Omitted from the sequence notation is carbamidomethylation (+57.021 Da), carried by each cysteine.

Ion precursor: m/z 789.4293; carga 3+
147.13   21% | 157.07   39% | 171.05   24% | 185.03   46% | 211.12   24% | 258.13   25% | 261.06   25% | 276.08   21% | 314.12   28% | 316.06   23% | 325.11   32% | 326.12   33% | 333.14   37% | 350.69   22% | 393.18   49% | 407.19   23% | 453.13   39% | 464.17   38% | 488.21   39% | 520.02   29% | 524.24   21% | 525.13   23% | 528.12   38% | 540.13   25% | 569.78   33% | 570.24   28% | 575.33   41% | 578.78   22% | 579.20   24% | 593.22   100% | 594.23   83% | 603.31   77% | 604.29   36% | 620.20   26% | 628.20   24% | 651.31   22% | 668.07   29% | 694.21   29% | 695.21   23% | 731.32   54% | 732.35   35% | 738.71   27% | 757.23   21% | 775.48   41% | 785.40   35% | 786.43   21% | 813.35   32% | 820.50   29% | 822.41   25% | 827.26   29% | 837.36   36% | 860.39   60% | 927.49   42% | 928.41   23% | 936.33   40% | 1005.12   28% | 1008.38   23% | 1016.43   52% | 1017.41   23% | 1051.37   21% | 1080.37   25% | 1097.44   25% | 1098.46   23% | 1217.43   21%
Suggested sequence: VHRPIPLNQTIQFQTPYWK
How sure: very strong, 99%
Modified residues: none; Theoretical neutral mass: 2365.2695 Da; Share of listed intensity explained: 40%; Bond coverage: 14 of 18; Taxon: Trichodesmium erythraeum; Measured neutral mass: 2365.266 Da; Order taken from the database: V1-R3, P4-I5, Q12-F13
What each peak is: y1 = 147.13, y2-NH3 = 316.06, y2 = 333.14, b6 2+ = 350.69, b3 = 393.18, b7 2+ = 407.19, b8 2+ = 464.17, b9 2+ = 528.12, b10-H2O 2+ = 569.78, y4-H2O or a5 = 575.33, b10 2+ = 579.20, y4 = 593.22, b5 = 603.31, b5 M+1 = 604.29, y5 = 694.21, b7 = 813.35, y6 = 822.41, b14 2+ = 837.36, b8 = 927.49, b8 M+1 = 928.41, b16 2+ = 936.33, y8-NH3 = 1080.37, y8 = 1097.44

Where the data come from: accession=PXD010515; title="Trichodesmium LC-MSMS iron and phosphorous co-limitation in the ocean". Taxonomy: Trichodesmium erythraeum IMS101. Sample conditions: strain: IMS101. The sample was digested using trypsin. Note that the instrument was Orbitrap Fusion. Fragment masses are of low resolution, good to about 0.5 m/z.